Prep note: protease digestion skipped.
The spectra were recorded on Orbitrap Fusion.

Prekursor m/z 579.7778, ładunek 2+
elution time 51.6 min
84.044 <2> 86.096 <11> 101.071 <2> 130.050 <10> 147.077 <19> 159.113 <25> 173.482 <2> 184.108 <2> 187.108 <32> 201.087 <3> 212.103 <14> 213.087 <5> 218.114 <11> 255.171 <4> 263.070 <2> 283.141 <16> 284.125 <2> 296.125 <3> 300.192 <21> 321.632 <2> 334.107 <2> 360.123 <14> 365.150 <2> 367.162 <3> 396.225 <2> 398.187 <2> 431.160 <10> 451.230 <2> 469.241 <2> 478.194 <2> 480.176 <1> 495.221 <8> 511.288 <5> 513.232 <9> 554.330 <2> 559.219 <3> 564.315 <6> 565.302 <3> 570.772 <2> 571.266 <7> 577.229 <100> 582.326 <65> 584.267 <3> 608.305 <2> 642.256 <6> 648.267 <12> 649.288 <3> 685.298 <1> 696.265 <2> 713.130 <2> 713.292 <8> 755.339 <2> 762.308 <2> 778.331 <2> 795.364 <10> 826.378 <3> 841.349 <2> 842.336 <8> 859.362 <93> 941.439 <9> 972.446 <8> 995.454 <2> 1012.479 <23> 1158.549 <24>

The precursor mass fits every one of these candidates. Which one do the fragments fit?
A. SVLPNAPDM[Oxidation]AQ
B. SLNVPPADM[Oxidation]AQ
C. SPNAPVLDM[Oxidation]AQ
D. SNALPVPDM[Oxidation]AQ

A, SVLPNAPDM[Oxidation]AQ.

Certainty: 99%
What each peak is: y1 (147.077); y2 (218.114); y3 (365.150); y4 (480.176); y5 (577.229); y6 (648.267); y7 (762.308); y8 (859.362); y9 (972.446); b2 (187.108); b3 (300.192); b5 (511.288); b6 (582.326); b9 (941.439); b10 (1012.479); y1-NH3 (130.050); y2-NH3 (201.087); y5-CH4SO (513.232); y5-H2O (559.219); y6-CH4SO (584.267); y8-CH4SO (795.364); y8-H2O (841.349); y8-NH3 (842.336); b6-H2O (564.315); b6-NH3 (565.302); b10-NH3 (995.454); a2 (159.113); a6 (554.330); parent-H2O++ (570.772); parent-NH3++ (571.266); parent (1158.549); internal PN-CO (184.108); internal PN (212.103); internal PD (213.087); internal DM[Oxidation] (263.070); internal PNA (283.141); internal APD (284.125); internal DM[Oxidation]A (334.107); internal PDM[Oxidation] (360.123); internal LPNA (396.225); internal APDM[Oxidation] (431.160); internal PNAPD (495.221); internal PNAPDM[Oxidation] (642.256); Imm-Q-NH3 (84.044); Imm-L/I (86.096); Imm-Q (101.071)